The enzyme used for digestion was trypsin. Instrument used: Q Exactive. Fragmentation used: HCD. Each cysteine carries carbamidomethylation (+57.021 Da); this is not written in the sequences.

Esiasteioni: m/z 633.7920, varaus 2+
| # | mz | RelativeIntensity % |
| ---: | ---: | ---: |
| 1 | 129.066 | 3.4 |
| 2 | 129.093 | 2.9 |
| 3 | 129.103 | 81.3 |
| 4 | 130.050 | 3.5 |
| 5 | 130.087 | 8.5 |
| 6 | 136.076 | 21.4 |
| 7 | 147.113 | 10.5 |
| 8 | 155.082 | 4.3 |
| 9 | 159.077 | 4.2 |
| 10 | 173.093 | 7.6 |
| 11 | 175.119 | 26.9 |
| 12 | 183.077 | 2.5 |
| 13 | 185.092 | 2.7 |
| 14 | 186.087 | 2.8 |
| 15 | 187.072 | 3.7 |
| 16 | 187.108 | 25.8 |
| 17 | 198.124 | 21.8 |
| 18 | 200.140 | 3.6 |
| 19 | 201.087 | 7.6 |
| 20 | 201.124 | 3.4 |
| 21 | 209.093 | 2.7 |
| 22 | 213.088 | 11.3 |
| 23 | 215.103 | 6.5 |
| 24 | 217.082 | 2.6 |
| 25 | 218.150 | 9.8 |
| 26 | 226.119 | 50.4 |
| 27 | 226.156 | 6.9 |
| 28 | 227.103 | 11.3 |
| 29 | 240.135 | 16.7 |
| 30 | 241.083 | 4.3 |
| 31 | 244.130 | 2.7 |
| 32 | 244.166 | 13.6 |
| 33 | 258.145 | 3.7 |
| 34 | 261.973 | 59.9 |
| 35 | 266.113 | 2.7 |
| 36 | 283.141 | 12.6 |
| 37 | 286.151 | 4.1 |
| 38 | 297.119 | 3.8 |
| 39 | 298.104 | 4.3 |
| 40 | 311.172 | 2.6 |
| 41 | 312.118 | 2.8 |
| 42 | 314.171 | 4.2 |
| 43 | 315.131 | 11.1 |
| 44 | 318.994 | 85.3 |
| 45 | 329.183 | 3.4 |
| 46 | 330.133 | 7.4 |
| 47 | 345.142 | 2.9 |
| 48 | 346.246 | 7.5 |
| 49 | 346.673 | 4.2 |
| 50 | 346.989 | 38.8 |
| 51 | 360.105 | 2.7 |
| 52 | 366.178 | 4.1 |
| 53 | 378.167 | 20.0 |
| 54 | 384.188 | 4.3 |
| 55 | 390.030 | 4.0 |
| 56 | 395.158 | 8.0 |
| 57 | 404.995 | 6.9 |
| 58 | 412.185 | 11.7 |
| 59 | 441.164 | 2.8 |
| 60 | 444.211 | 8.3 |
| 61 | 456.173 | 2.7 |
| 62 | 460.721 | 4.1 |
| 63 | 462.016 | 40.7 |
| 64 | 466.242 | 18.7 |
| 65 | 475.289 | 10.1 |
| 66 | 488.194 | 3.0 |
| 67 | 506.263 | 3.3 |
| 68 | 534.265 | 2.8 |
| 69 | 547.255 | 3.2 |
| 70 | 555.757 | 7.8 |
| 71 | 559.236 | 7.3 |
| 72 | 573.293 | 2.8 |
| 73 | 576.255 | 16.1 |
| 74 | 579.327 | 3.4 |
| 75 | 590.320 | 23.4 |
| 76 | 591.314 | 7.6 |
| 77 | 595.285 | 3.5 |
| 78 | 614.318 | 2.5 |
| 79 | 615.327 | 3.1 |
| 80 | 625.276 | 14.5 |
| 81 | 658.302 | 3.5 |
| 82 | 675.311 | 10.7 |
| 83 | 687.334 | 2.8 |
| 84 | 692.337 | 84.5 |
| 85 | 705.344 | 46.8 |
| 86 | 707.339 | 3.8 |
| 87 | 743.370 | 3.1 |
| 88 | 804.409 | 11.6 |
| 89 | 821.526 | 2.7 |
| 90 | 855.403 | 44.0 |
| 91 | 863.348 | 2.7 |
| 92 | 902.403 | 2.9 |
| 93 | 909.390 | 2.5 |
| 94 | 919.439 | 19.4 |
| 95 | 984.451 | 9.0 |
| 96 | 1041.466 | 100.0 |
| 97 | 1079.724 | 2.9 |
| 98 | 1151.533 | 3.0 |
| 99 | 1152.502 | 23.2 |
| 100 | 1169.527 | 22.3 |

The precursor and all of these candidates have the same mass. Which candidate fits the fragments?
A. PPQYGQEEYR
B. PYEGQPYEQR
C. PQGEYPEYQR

Option C, PQGEYPEYQR. Matched b and y ions by option: 2 for A, 5 for B and 12 for C.

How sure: confident, 99%
Fragment annotation:
136.08 immonium Y
175.12 y1
198.12 a2
209.09 b2-NH3
226.12 b2
266.11 b3-NH3
283.14 b3
286.15 y2-NH3
297.12 internal-QGE-H2O
315.13 internal-QGE
346.67 y5++
384.19 a4
395.16 b4-NH3
412.19 b4
466.24 y3
595.29 y4
625.28 precursor-NH3++
675.31 y5-NH3
692.34 y5
855.40 y6
984.45 y7
1041.47 y8
1152.50 y9-NH3
1169.53 y9